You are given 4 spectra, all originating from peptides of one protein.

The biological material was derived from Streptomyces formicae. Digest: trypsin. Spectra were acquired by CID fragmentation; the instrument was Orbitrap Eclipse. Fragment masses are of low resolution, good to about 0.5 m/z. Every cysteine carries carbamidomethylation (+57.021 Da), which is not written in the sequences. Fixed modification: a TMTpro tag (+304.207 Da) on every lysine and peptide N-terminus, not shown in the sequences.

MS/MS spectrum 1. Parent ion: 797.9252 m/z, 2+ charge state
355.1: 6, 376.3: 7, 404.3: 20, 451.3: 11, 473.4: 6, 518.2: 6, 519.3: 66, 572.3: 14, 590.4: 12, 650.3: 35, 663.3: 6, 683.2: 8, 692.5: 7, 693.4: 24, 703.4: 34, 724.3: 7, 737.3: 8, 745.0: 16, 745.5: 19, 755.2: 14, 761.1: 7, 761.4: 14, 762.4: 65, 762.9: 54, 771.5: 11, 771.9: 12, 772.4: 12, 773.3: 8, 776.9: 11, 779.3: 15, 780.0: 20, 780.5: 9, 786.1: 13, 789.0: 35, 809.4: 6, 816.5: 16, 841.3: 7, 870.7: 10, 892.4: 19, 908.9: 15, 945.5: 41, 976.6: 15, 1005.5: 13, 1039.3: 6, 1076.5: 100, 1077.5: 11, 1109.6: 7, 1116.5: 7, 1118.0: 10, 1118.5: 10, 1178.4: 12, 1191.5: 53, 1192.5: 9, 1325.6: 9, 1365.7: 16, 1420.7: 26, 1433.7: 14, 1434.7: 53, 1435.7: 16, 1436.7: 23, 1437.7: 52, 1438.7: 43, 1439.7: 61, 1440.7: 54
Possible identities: {"VDALLEMGSAER": "high"}
Annotation: a1 at 376.3, b1 at 404.3, b2 or y5 at 519.3, b3-18 at 572.3, b3 at 590.4, y6 at 650.3, b4 at 703.4, y7 at 779.3, prec-18^2 at 789.0, b5 at 816.5, y8 at 892.4, b6 at 945.5, y9 at 1005.5, y10 at 1076.5, y10 iso1 at 1077.5, y11 at 1191.5, y11 iso1 at 1192.5, b11 at 1420.7

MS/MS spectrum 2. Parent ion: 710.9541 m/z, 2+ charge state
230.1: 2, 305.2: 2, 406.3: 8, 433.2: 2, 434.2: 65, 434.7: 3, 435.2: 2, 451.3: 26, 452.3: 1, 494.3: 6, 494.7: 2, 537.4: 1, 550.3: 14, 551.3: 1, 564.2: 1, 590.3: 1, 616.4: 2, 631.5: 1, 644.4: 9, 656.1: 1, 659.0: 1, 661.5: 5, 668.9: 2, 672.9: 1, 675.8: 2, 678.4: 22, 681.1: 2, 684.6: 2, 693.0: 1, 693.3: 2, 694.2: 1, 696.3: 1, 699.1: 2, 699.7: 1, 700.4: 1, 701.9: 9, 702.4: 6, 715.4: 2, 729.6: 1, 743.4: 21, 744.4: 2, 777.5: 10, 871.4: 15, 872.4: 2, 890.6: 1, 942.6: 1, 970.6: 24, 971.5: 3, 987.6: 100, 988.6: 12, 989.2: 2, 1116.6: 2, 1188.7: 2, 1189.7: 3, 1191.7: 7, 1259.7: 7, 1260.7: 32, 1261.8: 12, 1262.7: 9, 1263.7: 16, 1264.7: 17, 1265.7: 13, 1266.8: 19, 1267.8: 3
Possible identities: {"EPLVQVK": "high"}
Annotation: a1 at 406.3, b1 at 434.2, y1 at 451.3, y1 iso1 at 452.3, y6^2 at 494.3, y2 at 550.3, y2 iso1 at 551.3, a3 at 616.4, b3 at 644.4, y3-17 at 661.5, y3 at 678.4, prec-18^2 at 701.9, a4 at 715.4, b4 at 743.4, b4 iso1 at 744.4, y4 at 777.5, b5 at 871.4, b5 iso1 at 872.4, b6 or y6-17 at 970.6, y6 at 987.6, y6 iso1 at 988.6

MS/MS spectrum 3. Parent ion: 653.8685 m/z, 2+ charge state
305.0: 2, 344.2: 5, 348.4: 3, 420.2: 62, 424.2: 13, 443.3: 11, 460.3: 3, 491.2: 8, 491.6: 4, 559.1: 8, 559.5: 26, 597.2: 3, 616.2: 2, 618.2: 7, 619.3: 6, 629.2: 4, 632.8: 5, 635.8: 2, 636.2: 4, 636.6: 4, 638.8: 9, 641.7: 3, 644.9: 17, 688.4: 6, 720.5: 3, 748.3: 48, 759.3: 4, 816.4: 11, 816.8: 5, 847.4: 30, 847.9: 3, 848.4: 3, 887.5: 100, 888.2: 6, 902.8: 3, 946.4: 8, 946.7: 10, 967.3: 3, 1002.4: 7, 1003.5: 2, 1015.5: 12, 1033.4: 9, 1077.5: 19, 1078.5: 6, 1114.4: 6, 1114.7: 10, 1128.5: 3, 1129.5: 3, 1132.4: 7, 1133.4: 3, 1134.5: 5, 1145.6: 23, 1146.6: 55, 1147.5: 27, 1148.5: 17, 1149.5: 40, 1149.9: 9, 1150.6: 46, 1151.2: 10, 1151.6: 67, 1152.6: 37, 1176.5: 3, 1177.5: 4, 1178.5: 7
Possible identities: {"DAGAEVVSVR": "high"}
Annotation: y3-17 at 344.2, b1 at 420.2, y4-17 at 443.3, y4 at 460.3, b2 at 491.2, y5 at 559.5, prec-18^2 at 644.9, y6 at 688.4, a5 at 720.5, b5 at 748.3, y7 at 759.3, y8 at 816.4, b6 at 847.4, y9 at 887.5, b7 at 946.7, b8-18 at 1015.5, b8 at 1033.4, b9-18 at 1114.7, b9 at 1132.4, b9 iso1 at 1133.4

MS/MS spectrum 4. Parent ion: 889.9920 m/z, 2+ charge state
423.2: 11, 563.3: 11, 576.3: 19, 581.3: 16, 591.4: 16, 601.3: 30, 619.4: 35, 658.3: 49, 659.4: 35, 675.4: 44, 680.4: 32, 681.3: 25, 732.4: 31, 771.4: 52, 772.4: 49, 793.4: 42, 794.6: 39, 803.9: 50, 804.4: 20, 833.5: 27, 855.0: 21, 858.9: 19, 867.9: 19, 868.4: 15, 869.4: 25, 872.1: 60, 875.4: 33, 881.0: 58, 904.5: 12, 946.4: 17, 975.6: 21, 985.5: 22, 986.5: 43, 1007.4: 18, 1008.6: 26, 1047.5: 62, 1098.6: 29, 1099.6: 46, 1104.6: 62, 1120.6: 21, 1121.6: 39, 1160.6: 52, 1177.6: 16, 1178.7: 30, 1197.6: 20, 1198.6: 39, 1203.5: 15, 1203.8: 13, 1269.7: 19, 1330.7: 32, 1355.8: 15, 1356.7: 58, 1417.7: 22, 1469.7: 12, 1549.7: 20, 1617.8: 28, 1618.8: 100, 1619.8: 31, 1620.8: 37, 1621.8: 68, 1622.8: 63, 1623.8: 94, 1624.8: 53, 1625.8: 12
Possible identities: {"GSGIITAAEVGTWGR": "high"}
Annotation: y5 at 576.3, a4 at 591.4, b4-18 at 601.3, b4 at 619.4, y6 at 675.4, b5 at 732.4, y7 at 804.4, b6 at 833.5, y8 at 875.4, prec-18^2 at 881.0, b7 at 904.5, y9 at 946.4, b8 at 975.6, y10 at 1047.5, b9 at 1104.6, y11 at 1160.6, b10 at 1203.5, y13 at 1330.7, y14 at 1417.7

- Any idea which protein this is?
  Decarboxylase (KY5_2967c, A0A291Q925).

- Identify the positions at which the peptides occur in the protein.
  VDALLEMGSAER (44-55), DAGAEVVSVR (141-150), GSGIITAAEVGTWGR (151-165), EPLVQVK (238-244).

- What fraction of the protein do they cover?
  The coverage comes to 44 of 245 residues, or 18%.